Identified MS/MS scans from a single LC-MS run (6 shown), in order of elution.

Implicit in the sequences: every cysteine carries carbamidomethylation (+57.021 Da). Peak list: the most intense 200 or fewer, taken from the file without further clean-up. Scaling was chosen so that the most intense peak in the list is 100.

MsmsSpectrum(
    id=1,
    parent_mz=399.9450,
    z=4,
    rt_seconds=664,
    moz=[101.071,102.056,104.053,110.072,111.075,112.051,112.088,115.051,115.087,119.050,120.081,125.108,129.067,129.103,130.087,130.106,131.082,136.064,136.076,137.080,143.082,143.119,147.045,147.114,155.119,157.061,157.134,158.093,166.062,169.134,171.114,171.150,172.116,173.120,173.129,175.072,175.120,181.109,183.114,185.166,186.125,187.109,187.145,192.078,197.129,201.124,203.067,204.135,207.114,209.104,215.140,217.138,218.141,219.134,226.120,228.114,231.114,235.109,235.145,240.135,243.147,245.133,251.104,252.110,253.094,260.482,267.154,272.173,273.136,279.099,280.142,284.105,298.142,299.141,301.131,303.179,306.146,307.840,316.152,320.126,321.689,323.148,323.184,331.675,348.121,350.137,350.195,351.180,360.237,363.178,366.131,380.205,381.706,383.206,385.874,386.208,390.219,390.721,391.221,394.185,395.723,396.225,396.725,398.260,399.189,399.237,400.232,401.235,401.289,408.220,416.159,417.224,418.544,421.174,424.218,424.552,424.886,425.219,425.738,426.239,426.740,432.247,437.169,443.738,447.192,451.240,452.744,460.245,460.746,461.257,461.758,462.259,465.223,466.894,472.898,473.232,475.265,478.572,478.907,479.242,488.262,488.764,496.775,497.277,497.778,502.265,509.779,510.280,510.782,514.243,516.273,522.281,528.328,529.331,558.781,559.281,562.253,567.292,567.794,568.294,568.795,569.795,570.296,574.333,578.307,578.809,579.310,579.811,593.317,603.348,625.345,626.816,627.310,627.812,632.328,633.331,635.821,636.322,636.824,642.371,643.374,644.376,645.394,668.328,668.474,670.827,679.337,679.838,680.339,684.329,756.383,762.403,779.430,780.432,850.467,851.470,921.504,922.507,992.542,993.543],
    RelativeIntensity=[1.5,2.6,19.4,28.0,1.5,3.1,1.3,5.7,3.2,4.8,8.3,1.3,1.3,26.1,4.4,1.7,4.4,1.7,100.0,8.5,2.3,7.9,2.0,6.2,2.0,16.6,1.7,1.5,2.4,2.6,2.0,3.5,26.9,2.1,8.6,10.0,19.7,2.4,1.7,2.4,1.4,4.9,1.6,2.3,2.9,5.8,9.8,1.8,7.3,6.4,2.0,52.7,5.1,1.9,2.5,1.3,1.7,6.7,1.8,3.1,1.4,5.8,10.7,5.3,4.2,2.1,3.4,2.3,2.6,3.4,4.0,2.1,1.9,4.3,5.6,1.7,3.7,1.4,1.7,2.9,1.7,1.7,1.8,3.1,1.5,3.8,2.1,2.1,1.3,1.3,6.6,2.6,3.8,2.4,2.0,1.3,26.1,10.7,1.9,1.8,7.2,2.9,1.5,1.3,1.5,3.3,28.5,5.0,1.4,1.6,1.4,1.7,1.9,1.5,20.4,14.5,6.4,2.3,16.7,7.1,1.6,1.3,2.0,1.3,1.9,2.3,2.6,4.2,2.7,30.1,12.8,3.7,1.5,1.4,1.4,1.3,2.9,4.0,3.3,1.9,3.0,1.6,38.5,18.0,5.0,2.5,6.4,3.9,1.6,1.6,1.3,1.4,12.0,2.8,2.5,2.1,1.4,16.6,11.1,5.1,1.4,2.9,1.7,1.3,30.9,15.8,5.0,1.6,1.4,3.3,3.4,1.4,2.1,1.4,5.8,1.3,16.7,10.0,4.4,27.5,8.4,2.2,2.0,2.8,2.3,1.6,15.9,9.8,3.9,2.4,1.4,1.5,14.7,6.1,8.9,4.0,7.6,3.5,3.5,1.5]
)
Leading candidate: YYHDVEKEAMRR, probability 99%
Annotation:
y1: 175.120
y4++: 267.154
y5++: 331.675
y6++: 395.723
y7++: 460.245
y8++: 509.779
y9++: 567.292
y10++: 635.821
y10+++: 424.218
y11+++: 478.572
y1-NH3: 158.093
y4-NH3: 516.273
y7-H2O++: 451.240
y9-NH3++: 558.781
y10-H2O++: 626.816
y10-NH3++: 627.310
a2: 299.141
YHD internal: 416.159
imm. E: 102.056
imm. M: 104.053
imm. H: 110.072
imm. R-NH3: 112.088
imm. Y: 136.076
imm. H 13C: 111.075
imm. Y 13C: 137.080
y6++ 13C: 396.225
y6++ 13C2: 396.725
y10+++ 13C: 424.552
y10+++ 13C2: 424.886
y10+++ 13C3: 425.219
y7++ 13C: 460.746
y11+++ 13C: 478.907
y11+++ 13C2: 479.242
y8++ 13C: 510.280
y8++ 13C2: 510.782
y9-NH3++ 13C: 559.281
y9++ 13C: 567.794
y9++ 13C2: 568.294
y9++ 13C3: 568.795
y10-NH3++ 13C: 627.812
y10++ 13C: 636.322
y10++ 13C2: 636.824

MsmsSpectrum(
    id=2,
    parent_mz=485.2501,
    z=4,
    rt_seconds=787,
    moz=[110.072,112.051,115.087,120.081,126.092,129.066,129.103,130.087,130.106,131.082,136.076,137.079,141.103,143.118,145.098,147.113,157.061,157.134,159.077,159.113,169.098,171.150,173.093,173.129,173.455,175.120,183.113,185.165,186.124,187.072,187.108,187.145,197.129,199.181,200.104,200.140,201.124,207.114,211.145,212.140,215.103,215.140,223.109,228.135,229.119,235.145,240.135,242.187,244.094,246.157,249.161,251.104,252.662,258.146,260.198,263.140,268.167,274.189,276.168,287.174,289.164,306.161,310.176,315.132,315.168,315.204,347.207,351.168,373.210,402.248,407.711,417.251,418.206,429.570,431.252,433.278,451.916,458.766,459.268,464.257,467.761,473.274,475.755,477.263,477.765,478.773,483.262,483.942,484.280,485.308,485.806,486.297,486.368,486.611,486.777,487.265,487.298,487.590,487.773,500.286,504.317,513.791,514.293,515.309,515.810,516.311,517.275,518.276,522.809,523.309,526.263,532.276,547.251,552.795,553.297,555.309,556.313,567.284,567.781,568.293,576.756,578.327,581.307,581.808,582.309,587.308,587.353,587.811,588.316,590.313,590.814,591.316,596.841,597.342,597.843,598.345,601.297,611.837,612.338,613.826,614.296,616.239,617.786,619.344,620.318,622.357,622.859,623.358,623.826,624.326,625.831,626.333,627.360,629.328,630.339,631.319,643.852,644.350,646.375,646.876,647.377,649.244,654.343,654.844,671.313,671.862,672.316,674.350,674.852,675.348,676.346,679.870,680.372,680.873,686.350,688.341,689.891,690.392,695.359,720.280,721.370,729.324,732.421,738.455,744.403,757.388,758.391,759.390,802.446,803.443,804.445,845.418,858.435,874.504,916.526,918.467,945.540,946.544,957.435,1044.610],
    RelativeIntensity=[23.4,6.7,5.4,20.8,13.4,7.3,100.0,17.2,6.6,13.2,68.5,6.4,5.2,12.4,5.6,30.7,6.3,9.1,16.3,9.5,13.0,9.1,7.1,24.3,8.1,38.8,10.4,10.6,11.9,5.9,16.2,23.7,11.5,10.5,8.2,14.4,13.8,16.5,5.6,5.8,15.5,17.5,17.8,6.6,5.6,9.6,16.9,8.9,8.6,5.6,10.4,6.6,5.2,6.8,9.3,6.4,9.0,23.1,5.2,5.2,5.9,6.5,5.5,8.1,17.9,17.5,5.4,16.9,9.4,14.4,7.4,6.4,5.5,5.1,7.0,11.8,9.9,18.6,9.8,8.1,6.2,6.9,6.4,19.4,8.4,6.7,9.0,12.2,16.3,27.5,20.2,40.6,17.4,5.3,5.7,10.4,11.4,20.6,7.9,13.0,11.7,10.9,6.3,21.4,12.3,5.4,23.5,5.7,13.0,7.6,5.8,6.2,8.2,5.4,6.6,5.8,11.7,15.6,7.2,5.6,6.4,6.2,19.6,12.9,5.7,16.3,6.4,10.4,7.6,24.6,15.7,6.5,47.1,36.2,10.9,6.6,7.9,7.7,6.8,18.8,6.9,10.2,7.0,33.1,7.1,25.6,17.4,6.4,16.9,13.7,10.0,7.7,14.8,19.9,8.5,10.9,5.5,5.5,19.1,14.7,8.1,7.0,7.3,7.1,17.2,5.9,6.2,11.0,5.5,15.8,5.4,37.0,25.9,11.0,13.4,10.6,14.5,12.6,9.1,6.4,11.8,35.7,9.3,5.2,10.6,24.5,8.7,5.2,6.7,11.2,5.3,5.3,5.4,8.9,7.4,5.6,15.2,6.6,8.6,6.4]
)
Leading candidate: KIGADAIAHGSTGAGNDQVR, probability 90%
Annotation:
y1: 175.120
y2: 274.189
y3: 402.248
y4: 517.275
y5: 631.319
y6: 688.341
b2: 242.187
b6: 556.313
b10++: 467.761
b13++: 590.313
b14++: 625.831
b15++: 654.343
y5-NH3: 614.296
y6-NH3: 671.313
b3-H2O++: 141.103
b12-H2O++: 552.795
b13-H2O++: 581.307
imm. H: 110.072
y4 13C: 518.276
b12-H2O++ 13C: 553.297
b13-H2O++ 13C: 581.808
b13-H2O++ 13C2: 582.309
b13++ 13C: 590.814
b13++ 13C2: 591.316
b14++ 13C: 626.333
b15++ 13C: 654.844
y6-NH3 13C: 672.316

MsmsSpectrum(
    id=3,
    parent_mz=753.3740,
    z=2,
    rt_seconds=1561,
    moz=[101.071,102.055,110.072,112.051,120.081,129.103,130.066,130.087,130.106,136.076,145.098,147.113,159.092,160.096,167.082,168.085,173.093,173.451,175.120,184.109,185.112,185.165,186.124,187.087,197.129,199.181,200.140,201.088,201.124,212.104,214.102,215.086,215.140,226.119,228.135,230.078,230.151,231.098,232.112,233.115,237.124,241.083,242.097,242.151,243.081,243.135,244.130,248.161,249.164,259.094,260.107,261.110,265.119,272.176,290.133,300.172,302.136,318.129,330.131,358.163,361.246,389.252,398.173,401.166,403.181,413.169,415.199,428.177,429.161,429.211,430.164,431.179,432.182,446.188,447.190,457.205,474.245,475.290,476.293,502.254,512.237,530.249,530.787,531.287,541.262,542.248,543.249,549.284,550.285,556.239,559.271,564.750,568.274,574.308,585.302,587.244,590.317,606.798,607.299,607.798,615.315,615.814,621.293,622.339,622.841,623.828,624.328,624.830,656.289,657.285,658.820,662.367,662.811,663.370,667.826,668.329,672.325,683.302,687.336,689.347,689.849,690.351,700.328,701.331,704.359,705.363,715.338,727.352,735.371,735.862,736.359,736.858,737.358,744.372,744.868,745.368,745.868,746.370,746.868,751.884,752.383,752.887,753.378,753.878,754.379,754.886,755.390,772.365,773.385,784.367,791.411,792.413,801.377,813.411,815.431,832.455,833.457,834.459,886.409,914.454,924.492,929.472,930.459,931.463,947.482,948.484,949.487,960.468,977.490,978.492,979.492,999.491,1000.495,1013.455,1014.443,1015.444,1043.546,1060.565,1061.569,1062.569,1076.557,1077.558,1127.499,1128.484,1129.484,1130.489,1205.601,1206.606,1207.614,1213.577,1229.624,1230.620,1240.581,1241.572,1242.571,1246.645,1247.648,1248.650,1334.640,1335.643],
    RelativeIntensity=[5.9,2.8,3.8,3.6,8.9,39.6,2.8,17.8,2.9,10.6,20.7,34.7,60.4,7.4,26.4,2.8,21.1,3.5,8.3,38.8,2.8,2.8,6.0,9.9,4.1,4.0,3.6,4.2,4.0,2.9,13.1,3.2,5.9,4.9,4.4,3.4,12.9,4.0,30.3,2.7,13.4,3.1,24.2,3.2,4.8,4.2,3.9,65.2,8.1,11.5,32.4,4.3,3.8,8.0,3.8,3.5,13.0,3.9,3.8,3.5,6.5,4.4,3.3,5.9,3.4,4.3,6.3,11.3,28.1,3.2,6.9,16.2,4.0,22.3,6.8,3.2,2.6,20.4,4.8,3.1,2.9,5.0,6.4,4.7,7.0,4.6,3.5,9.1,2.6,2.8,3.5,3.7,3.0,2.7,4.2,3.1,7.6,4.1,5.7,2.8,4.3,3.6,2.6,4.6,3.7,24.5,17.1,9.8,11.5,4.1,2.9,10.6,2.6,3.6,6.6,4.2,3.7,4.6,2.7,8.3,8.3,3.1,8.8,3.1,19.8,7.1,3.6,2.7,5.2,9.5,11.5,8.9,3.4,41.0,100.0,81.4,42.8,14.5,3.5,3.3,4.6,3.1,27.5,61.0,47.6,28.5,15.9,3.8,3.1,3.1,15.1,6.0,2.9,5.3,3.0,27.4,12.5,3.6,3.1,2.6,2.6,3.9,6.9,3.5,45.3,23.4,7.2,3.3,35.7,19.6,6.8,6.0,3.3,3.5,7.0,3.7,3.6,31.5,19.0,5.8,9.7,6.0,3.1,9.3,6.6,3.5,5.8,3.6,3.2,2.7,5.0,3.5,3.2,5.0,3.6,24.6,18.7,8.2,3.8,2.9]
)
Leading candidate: QMWLDKNDNITK, probability 99%
Annotation:
y1: 147.113
y2: 248.161
y3: 361.246
y4: 475.290
y5: 590.317
y6: 704.359
y7: 832.455
y8: 947.482
y8++: 474.245
y9: 1060.565
y9++: 530.787
y10: 1246.645
y10++: 623.828
y11++: 689.347
b2: 260.107
b3: 446.188
b4: 559.271
y1-H2O: 129.103
y1-NH3: 130.087
y2-H2O: 230.151
y6-NH3: 687.336
y7-NH3: 815.431
y8-H2O: 929.472
y8-NH3: 930.459
y9-NH3: 1043.546
y10-NH3: 1229.624
y10-NH3++: 615.315
b2-H2O: 242.097
b2-NH3: 243.081
b3-H2O: 428.177
b3-NH3: 429.161
b4-H2O: 541.262
b4-NH3: 542.248
b5-H2O: 656.289
b8-H2O: 1013.455
b8-NH3: 1014.443
b9-H2O: 1127.499
b9-NH3: 1128.484
b9-NH3++: 564.750
b10-H2O: 1240.581
b10-NH3: 1241.572
b10-NH3++: 621.293
a1: 101.071
a2: 232.112
prec-H2O++: 744.372
prec-NH3++: 744.868
prec++: 753.378
IT-H2O internal: 197.129
NI-CO internal: 200.140
IT internal: 215.140
NI internal: 228.135
ND internal: 230.078
DK internal: 244.130
WL-CO internal: 272.176
MW-CO internal: 290.133
WL internal: 300.172
MW internal: 318.129
WLD internal: 415.199
NDNI internal: 457.205
imm. W: 159.092
y1-H2O 13C: 130.106
imm. W 13C: 160.096
a2 13C: 233.115
y2 13C: 249.164
b2 13C: 261.110
b3-NH3 13C: 430.164
b3 13C: 447.190
y4 13C: 476.293
y9++ 13C: 531.287
y10-NH3++ 13C: 615.814
y10++ 13C: 624.328
y10++ 13C2: 624.830
y11++ 13C: 689.849
y11++ 13C2: 690.351
y6 13C: 705.363
prec-NH3++ 13C: 745.368
prec-NH3++ 13C2: 745.868
prec-NH3++ 13C3: 746.370
y7 13C: 833.457
y7 13C2: 834.459
y8-NH3 13C: 931.463
y8 13C: 948.484
y8 13C2: 949.487
b8-NH3 13C: 1015.444
y9 13C: 1061.569
y9 13C2: 1062.569
b9-NH3 13C: 1129.484
b9-NH3 13C2: 1130.489
y10-NH3 13C: 1230.620
b10-NH3 13C: 1242.571
y10 13C: 1247.648
y10 13C2: 1248.650

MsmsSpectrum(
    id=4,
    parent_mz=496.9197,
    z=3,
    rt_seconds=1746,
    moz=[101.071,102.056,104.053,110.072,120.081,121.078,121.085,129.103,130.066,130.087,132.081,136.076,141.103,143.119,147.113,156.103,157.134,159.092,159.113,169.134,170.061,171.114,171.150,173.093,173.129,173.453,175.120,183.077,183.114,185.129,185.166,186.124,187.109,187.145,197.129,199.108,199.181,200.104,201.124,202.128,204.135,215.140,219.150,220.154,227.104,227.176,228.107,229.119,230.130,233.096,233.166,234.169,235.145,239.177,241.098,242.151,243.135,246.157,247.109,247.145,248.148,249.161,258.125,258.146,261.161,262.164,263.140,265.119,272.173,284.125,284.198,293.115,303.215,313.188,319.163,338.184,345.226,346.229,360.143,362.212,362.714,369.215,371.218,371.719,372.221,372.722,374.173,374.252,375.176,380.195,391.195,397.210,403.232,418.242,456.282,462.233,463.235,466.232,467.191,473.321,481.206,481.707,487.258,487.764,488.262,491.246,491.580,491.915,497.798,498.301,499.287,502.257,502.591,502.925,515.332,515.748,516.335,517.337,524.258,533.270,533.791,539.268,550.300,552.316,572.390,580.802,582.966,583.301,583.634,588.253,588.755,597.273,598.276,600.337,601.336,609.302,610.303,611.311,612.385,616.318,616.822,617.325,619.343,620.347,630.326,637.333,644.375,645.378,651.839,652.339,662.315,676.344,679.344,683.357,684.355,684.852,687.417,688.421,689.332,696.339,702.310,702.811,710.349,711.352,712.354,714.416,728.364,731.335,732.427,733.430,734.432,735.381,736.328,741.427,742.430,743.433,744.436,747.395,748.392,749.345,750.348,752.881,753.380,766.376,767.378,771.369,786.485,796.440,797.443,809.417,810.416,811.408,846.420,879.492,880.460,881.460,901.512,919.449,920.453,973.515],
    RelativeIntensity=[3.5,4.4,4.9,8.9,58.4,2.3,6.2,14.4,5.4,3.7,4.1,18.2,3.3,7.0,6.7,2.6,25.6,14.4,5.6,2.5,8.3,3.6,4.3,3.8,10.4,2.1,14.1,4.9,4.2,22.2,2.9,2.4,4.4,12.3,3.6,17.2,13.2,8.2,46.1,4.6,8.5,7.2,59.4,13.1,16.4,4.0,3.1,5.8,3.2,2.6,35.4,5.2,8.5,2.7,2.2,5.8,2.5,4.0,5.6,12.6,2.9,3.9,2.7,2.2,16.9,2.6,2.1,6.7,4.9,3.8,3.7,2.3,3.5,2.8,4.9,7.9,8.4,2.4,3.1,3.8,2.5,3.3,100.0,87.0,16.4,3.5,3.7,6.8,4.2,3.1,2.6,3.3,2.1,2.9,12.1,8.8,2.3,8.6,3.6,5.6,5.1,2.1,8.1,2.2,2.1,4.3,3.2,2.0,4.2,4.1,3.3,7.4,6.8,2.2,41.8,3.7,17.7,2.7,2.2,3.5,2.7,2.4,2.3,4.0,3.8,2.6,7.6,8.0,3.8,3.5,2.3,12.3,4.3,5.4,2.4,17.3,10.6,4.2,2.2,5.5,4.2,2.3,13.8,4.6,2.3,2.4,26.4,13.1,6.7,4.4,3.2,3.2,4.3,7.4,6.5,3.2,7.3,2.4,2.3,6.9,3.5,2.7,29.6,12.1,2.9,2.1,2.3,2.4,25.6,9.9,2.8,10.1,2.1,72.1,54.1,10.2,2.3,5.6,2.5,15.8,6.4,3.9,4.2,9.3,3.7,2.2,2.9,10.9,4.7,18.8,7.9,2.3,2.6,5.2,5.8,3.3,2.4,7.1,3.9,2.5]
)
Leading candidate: WAALQGISEDDRK, probability 90%
Annotation:
y1: 147.113
y2: 303.215
y3: 418.242
y4: 533.270
y5: 662.315
y6: 749.345
y6++: 375.176
y8: 919.449
y9++: 524.258
y10++: 580.802
y11++: 616.318
y12++: 651.839
b2: 258.125
y1-H2O: 129.103
y1-NH3: 130.087
y6-H2O: 731.335
y9-NH3++: 515.748
a2: 230.130
prec-NH3+++: 491.246
imm. Q: 101.071
imm. E: 102.056
imm. W: 159.092
prec-NH3+++ 13C: 491.580
prec-NH3+++ 13C2: 491.915
y11++ 13C: 616.822
y11++ 13C2: 617.325
y12++ 13C: 652.339
y6 13C: 750.348
y8 13C: 920.453

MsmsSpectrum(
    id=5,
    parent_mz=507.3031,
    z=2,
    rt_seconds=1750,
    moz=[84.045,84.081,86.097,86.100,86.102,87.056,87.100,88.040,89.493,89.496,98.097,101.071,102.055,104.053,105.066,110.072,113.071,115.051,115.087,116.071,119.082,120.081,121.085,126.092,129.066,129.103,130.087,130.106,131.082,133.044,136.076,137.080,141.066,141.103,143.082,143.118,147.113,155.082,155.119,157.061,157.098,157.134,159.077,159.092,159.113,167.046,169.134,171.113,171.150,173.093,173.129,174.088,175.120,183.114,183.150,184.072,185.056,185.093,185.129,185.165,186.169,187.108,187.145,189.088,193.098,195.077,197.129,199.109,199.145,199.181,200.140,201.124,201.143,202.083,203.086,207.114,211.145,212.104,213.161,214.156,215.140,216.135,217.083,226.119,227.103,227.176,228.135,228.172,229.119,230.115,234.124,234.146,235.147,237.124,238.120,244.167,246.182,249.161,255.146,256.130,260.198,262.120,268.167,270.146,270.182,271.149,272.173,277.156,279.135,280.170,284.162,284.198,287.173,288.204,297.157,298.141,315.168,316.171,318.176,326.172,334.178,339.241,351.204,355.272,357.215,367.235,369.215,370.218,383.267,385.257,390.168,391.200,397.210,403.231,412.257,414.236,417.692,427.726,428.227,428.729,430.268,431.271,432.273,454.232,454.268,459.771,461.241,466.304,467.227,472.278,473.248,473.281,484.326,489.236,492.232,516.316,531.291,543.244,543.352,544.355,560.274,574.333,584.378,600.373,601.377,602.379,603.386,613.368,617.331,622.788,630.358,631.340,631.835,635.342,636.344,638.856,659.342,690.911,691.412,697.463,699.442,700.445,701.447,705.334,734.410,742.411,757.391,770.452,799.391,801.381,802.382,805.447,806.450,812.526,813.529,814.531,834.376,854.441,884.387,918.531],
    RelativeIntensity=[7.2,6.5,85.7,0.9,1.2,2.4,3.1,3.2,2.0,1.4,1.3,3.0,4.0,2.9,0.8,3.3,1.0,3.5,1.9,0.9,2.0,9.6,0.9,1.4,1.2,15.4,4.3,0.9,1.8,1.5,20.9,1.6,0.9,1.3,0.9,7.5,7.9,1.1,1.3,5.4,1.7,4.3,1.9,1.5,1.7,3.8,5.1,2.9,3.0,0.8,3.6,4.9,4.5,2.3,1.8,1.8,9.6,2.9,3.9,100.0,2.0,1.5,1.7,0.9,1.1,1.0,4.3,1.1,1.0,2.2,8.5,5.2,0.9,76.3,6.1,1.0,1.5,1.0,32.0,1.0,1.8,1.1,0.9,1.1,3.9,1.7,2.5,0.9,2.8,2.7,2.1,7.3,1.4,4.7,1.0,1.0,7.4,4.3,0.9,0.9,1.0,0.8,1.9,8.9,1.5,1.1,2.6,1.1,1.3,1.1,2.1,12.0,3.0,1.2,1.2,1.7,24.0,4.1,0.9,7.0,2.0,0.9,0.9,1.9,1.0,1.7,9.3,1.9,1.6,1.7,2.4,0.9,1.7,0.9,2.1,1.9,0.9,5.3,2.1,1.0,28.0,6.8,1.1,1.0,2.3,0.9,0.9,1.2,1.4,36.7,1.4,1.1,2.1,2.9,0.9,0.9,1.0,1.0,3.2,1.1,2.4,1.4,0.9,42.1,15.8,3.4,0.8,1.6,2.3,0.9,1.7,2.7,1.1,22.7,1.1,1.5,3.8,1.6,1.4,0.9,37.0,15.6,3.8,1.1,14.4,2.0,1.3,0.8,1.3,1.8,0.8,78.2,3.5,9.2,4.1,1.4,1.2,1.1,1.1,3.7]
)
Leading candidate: SNIVGLPVSK, probability 99%
Annotation:
y1: 147.113
y2: 234.146
y4: 430.268
y5: 543.352
y6: 600.373
y7: 699.442
y8: 812.526
b2: 202.083
b3: 315.168
b4: 414.236
y1-H2O: 129.103
y1-NH3: 130.087
y2-H2O: 216.135
y4-H2O: 412.257
b2-H2O: 184.072
b2-NH3: 185.056
b3-H2O: 297.157
b3-NH3: 298.141
b4-NH3: 397.210
b5-NH3: 454.232
a2: 174.088
a3: 287.173
GLP internal: 268.167
IVG internal: 270.182
PVS internal: 284.162
VGLP internal: 367.235
IVGL internal: 383.267
imm. K-NH3: 84.081
imm. L/I: 86.097
imm. N: 87.056
y1-H2O 13C: 130.106
b2 13C: 203.086
y2 13C: 235.147
b3 13C: 316.171
y4 13C: 431.271
y4 13C2: 432.273
y5 13C: 544.355
y6 13C: 601.377
y6 13C2: 602.379
y6 13C3: 603.386
y7 13C: 700.445
y7 13C2: 701.447
y8 13C: 813.529
y8 13C2: 814.531

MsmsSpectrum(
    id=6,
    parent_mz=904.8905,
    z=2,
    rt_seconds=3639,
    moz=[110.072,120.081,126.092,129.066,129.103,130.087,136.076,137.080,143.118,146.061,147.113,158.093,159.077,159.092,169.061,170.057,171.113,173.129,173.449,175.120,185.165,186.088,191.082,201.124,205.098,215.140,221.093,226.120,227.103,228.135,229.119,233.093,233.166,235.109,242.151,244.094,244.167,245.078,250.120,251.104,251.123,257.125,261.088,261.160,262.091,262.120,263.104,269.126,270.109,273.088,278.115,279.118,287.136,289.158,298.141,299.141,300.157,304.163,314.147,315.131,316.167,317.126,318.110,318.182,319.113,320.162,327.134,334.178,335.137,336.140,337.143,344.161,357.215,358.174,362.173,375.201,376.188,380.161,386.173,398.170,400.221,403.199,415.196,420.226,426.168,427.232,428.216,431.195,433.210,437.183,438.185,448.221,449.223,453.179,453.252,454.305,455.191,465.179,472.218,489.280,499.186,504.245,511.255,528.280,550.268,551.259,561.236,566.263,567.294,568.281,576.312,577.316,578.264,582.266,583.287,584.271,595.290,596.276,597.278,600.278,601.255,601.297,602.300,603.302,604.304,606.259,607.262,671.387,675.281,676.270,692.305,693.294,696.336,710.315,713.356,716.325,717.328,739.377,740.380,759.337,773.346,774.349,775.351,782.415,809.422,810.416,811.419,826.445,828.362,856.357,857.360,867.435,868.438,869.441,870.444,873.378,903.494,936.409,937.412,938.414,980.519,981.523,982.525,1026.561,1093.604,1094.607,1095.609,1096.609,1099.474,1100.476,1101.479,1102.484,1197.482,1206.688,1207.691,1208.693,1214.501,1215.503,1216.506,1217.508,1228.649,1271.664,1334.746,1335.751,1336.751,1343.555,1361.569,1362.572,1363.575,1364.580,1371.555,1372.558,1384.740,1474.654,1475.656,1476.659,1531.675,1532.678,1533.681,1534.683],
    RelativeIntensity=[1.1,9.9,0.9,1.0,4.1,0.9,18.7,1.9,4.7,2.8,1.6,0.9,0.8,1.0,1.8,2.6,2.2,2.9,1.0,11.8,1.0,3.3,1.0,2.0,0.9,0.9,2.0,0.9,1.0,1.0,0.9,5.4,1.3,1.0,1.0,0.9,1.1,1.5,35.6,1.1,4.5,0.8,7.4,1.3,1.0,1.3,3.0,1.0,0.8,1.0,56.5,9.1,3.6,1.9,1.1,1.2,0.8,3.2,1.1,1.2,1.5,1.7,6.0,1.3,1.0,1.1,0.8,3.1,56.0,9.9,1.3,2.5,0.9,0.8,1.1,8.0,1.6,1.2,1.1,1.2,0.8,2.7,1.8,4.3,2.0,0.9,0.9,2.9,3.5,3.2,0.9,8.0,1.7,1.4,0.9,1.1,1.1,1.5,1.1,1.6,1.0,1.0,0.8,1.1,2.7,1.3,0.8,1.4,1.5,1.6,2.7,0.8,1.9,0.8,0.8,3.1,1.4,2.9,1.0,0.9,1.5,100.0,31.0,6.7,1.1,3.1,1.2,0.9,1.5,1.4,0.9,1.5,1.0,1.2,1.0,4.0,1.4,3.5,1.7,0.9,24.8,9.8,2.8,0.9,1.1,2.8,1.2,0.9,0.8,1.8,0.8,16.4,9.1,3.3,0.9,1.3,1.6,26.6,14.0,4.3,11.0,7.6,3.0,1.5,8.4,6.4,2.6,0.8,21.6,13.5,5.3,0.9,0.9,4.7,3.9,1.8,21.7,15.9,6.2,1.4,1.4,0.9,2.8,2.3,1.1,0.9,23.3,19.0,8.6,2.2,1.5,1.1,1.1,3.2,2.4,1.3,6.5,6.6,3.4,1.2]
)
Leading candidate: NYGLFDYYGDPEAER, probability 99%
Annotation:
y1: 175.120
y2: 304.163
y3: 375.201
y4: 504.245
y5: 601.297
y6: 716.325
y7: 773.346
y8: 936.409
y9: 1099.474
y10: 1214.501
y11: 1361.569
y12: 1474.654
y13: 1531.675
b2: 278.115
b3: 335.137
b4: 448.221
b5: 595.290
b6: 710.315
b7: 873.378
y1-NH3: 158.093
y2-NH3: 287.136
y3-NH3: 358.174
y5-H2O: 583.287
y5-NH3: 584.271
y10-NH3: 1197.482
y11-H2O: 1343.555
b2-NH3: 261.088
b3-H2O: 317.126
b3-NH3: 318.110
b4-NH3: 431.195
b5-NH3: 578.264
b6-H2O: 692.305
b6-NH3: 693.294
b7-NH3: 856.357
a2: 250.120
a4: 420.226
a5: 567.294
GL-CO internal: 143.118
GL internal: 171.113
YG internal: 221.093
PE internal: 227.103
LF-CO internal: 233.166
FD-CO internal: 235.109
LF internal: 261.160
FD internal: 263.104
GDP internal: 270.109
PEA internal: 298.141
YY-CO internal: 299.141
GLF internal: 318.182
YY internal: 327.134
YGL internal: 334.178
LFD internal: 376.188
FDY internal: 426.168
GLFD internal: 433.210
DYYG internal: 499.186
imm. F: 120.081
imm. Y: 136.076
imm. Y 13C: 137.080
a2 13C: 251.123
b2-NH3 13C: 262.091
b2 13C: 279.118
b3-NH3 13C: 319.113
b3 13C: 336.140
b3 13C2: 337.143
b4 13C: 449.223
y5 13C: 602.300
y5 13C2: 603.302
y5 13C3: 604.304
y6 13C: 717.328
y7 13C: 774.349
y7 13C2: 775.351
b7-NH3 13C: 857.360
y8 13C: 937.412
y8 13C2: 938.414
y9 13C: 1100.476
y9 13C2: 1101.479
y9 13C3: 1102.484
y10 13C: 1215.503
y10 13C2: 1216.506
y10 13C3: 1217.508
y11 13C: 1362.572
y11 13C2: 1363.575
y11 13C3: 1364.580
y12 13C: 1475.656
y12 13C2: 1476.659
y13 13C: 1532.678
y13 13C2: 1533.681
y13 13C3: 1534.683
Probable co-eluting peptide: GQTGQQLLLGAYSSLNR [z=2] - b2 186.088, b5 472.218, y4 489.280, y5 576.312, b6 600.278, b7 713.356, y6 739.377, y7 810.416, b8 826.445, y8 867.435, y9 980.519, y10 1093.604, y11 1206.688, y12 1334.746

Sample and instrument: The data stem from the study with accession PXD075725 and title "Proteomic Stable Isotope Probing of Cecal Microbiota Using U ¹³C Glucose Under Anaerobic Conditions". Sample conditions: organism: mouse cecal microbiota; treatment: 100% U-13C glucose labelling; medium: deoxygenated M9 medium with 0.3 g/L sodium thioglycolate; setting: anaerobic incubation. Digestion of the proteins employed trypsin. Instrument and fragmentation method: Orbitrap Fusion Lumos, HCD.